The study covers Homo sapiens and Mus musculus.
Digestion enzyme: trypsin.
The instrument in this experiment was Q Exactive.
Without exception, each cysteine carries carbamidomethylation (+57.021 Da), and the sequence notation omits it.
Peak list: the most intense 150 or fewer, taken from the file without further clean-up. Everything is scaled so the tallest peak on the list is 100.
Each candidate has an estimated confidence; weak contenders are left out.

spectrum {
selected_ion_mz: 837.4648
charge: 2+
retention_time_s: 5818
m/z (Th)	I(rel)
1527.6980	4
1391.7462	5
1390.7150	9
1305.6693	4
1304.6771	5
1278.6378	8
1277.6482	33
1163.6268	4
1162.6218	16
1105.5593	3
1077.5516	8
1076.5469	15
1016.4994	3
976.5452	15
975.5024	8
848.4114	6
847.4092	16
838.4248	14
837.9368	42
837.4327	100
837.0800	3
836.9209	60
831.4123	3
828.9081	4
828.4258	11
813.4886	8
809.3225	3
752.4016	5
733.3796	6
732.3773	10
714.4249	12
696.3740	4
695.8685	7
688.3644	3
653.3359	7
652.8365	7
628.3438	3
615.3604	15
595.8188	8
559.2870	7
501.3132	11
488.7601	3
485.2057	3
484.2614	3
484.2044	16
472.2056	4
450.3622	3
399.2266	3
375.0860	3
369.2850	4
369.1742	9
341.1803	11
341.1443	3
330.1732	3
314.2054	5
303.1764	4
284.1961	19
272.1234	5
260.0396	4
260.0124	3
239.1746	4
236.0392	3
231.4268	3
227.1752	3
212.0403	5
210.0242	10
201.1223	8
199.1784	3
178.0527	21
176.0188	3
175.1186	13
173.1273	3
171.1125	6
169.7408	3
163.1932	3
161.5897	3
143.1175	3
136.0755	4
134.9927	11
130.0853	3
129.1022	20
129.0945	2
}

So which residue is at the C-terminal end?
Lysine (K).

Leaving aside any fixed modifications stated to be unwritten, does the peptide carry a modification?
Negative.

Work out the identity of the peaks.
y4 501.3132
y5 +N 615.3604
y6 +V 714.4249
y7 +V 813.4886
y8 +Y 976.5452
y10 +GE 1162.6218
y11 +D 1277.6482
y12 +I 1390.7150
y12++ 695.8685
y13++ +I 752.4016
b2 +IG 171.1125
b3 +I 284.1961
y1-H2O 129.1022
y1-NH3 130.0853
a2 143.1175
immonium Y 136.0755
y12++ isotope 696.3740
y10 isotope 1163.6268

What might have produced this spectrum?
#1 IGIIDGEYVVNPTRK | very strong